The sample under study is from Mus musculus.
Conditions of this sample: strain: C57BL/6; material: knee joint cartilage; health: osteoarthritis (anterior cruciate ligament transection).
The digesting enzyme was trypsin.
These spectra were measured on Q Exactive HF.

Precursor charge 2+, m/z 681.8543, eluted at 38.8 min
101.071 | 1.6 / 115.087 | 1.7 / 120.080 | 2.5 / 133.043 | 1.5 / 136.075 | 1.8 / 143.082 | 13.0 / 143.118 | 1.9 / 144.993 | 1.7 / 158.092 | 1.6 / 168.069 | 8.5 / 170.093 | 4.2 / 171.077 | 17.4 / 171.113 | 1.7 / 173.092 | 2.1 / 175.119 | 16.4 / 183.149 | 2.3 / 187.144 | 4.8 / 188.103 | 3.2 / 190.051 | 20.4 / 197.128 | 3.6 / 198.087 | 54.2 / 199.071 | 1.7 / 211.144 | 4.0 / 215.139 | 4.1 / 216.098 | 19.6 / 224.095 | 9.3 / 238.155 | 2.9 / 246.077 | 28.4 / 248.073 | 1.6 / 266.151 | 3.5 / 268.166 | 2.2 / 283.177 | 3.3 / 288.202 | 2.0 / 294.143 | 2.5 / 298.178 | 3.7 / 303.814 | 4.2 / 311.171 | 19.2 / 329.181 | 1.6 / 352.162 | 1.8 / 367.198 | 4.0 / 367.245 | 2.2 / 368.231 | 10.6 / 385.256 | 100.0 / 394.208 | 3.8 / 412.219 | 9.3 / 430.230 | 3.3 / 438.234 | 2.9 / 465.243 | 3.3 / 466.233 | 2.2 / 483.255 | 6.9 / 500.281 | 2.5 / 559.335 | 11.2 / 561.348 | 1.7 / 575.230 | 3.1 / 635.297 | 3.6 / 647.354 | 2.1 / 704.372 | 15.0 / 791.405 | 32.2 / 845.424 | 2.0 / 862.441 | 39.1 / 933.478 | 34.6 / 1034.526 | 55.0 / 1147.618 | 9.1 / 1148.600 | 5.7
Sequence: (cam)-GTITAASGFDPLR - leaning
Neutral mass: 1361.694 Da
Fragment ions: 115.087 int. AA-CO, 120.080 imm F, 143.082 int. AA, 158.092 y(1)-NH3, 173.092 int. TA, 175.119 y(1), 183.149 int. PL-CO, 187.144 int. TI-CO, 188.103 a(2), 197.128 int. TI-H2O, 198.087 b(2)-H2O, 211.144 int. PL, 215.139 int. TI, 216.098 b(2), 288.202 y(2), 311.171 b(3)-H2O, 329.181 b(3), 367.245 y(3)-H2O, 368.231 y(3)-NH3, 385.256 y(3), 412.219 b(4)-H2O, 430.230 b(4), 483.255 b(5)-H2O, 500.281 y(4), 647.354 y(5), 704.372 y(6), 791.405 y(7), 862.441 y(8), 933.478 y(9), 1034.526 y(10), 1147.618 y(11)